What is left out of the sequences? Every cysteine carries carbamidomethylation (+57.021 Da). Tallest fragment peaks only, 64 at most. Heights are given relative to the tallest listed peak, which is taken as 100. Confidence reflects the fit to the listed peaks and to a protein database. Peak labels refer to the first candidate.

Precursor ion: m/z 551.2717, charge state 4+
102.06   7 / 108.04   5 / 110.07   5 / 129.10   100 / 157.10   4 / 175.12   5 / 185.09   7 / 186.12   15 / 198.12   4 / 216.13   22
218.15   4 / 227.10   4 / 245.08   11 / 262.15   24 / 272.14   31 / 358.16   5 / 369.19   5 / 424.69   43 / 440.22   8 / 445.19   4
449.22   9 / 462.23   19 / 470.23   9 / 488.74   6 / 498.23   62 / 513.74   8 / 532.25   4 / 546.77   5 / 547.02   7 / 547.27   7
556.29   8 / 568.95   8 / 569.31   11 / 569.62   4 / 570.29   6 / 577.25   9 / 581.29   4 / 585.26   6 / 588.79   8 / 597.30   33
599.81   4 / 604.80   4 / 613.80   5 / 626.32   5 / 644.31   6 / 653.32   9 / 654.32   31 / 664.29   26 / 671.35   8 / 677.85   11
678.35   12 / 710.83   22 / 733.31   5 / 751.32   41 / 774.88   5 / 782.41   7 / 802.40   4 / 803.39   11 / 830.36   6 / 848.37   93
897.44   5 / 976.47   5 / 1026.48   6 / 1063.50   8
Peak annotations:
immonium E: 102.06
internal-VG-CO: 129.10
internal-VG: 157.10
y1: 175.12
internal-PS: 185.09
internal-GK: 186.12
internal-SK-H2O: 198.12
internal-SK: 216.13
internal-PE: 227.10
internal-DE: 245.08
y2: 262.15
b2: 272.14
internal-DEL: 358.16
b3: 369.19
y8++: 424.69
b8-H2O++: 440.22
internal-DELS: 445.19
b8++: 449.22
y4: 462.23
a4: 470.23
y9++: 488.74
b4: 498.23
b9++: 513.74
y10++: 532.25
p-H2O++++: 546.77
p-NH3++++: 547.02
p-NH3++++ isotope: 547.27
y16+++: 568.95
a5: 569.31
y5: 577.25
y11++: 588.79
b5: 597.30
b11-H2O++: 604.80
b11++: 613.80
a6: 626.32
y18+++: 644.31
y12++: 653.32
b6: 654.32
y6: 664.29
b12++: 677.85
b12++ isotope: 678.35
y13++: 710.83
y7-H2O: 733.31
y7: 751.32
y14++: 774.88
b7: 782.41
y15++: 803.39
y8-H2O: 830.36
y8: 848.37
b8: 897.44
y9: 976.47
b9: 1026.48
y10: 1063.50
First choice: RDPEVGKDELSKPSSDAESR
Assignment confidence: almost certain
Calculated monoisotopic mass: 2201.0560 Da
Mass error: +0.8 ppm
Explained intensity: 93%
Bond coverage: 17 of 19
Protein: Transforming acidic coiled-coil-containing protein 2 (TACC2, O95359)
Protein positions: 606-625
Organism: Homo sapiens
Neutral mass: 2201.058 Da

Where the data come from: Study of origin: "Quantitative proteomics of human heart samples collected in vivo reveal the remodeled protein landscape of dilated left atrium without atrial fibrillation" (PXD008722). Taxon: Homo sapiens. Conditions of this sample: material: right atrium biopsy; clinical group: mitral valve regurgitation; fraction: 6. The peptides result from digestion with trypsin. Spectra were acquired by HCD fragmentation; the instrument was Q Exactive.